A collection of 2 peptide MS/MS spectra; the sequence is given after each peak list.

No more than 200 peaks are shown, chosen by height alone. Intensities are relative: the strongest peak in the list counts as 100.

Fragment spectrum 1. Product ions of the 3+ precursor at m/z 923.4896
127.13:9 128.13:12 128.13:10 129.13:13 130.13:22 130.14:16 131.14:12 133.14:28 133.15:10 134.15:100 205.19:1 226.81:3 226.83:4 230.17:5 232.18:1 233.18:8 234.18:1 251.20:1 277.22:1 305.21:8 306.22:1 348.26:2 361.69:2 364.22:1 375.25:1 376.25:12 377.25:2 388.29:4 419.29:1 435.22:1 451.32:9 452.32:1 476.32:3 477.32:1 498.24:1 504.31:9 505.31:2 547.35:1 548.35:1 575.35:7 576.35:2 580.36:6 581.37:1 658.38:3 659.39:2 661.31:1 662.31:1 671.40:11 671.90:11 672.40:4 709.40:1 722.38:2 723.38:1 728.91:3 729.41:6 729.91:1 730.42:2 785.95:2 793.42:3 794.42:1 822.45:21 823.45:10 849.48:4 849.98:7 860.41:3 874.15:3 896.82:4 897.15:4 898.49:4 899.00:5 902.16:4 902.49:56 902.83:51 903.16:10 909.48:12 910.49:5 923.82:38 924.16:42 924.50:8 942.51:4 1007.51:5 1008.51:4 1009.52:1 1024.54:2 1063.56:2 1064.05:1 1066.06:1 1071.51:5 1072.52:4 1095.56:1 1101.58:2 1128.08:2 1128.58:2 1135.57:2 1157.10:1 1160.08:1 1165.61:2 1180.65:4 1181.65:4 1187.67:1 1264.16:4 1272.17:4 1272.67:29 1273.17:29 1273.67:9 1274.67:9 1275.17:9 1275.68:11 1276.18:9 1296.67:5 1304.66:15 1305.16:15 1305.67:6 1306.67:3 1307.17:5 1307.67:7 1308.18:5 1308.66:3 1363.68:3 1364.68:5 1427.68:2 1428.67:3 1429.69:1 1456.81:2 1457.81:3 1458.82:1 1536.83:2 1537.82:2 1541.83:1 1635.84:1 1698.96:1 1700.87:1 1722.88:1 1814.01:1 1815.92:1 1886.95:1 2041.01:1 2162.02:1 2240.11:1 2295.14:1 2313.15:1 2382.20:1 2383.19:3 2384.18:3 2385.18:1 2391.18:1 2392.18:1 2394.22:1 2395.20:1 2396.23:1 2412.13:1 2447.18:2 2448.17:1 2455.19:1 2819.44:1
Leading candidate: [TMTpro]-AQAM[Oxidation]AYDQIDK[TMTpro]SP[Oxidation]EEK[TMTpro] (0.90)
Assigned peaks: 451.32 [y1+], 580.36 [y2+], 709.40 [y3+], 822.45 [y4+], 909.48 [y5+], 671.40 [y6++], 1456.81 [y7+], 728.91 [y7++], 849.48 [y9++], 376.25 [b1+], 504.31 [b2+], 575.35 [b3+], 722.38 [b4+], 793.42 [b5+], 1071.51 [b7+], 1427.68 [b10+], 658.38 [b4-CH4SO+], 1007.51 [b7-CH4SO+], 1135.57 [b8-CH4SO+], 1363.68 [b10-CH4SO+], 348.26 [a1+], 476.32 [a2+], 547.35 [a3+], 902.16 [prec-CH4SO+++], 305.21 [tag ion], 127.13 [tag reporter], 128.13 [tag reporter], 128.13 [tag reporter], 129.13 [tag reporter], 130.13 [tag reporter], 130.14 [tag reporter], 131.14 [tag reporter], 133.14 [tag reporter], 133.15 [tag reporter], 134.15 [tag reporter], 306.22 [tag ion 13C], 377.25 [b1+ 13C], 452.32 [y1+ 13C], 477.32 [a2+ 13C], 505.31 [b2+ 13C], 548.35 [a3+ 13C], 576.35 [b3+ 13C], 581.37 [y2+ 13C], 659.39 [b4-CH4SO+ 13C], 671.90 [y6++ 13C], 672.40 [y6++ 13C2], 723.38 [b4+ 13C], 794.42 [b5+ 13C], 823.45 [y4+ 13C], 849.98 [y9++ 13C], 910.49 [y5+ 13C], 1008.51 [b7-CH4SO+ 13C], 1009.52 [b7-CH4SO+ 13C2], 1072.52 [b7+ 13C], 1364.68 [b10-CH4SO+ 13C], 1457.81 [y7+ 13C]

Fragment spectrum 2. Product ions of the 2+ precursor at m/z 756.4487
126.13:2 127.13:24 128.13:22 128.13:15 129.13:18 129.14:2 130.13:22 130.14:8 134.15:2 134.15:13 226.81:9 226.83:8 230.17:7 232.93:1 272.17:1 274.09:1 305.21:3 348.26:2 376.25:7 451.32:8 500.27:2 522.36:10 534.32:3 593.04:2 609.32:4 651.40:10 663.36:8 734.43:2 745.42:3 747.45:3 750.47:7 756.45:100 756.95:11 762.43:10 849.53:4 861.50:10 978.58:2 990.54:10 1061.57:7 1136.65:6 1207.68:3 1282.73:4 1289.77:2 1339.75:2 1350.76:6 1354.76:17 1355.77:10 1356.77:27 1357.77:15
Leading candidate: [TMTpro]-AGTEVVEAK[TMTpro] (0.99)
Assigned peaks: 451.32 [y1+], 522.36 [y2+], 651.40 [y3+], 750.47 [y4+], 849.53 [y5+], 978.58 [y6+], 1136.65 [y8+], 376.25 [b1+], 534.32 [b3+], 663.36 [b4+], 762.43 [b5+], 861.50 [b6+], 990.54 [b7+], 1061.57 [b8+], 348.26 [a1+], 734.43 [a5+], 747.45 [prec-H2O++], 756.45 [prec++], 305.21 [tag ion], 126.13 [tag reporter], 127.13 [tag reporter], 128.13 [tag reporter], 128.13 [tag reporter], 129.13 [tag reporter], 129.14 [tag reporter], 130.13 [tag reporter], 130.14 [tag reporter], 134.15 [tag reporter], 134.15 [tag reporter], 756.95 [prec++ 13C]

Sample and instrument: Proteolysis: trypsin. The mass spectrometer was Orbitrap Fusion Lumos.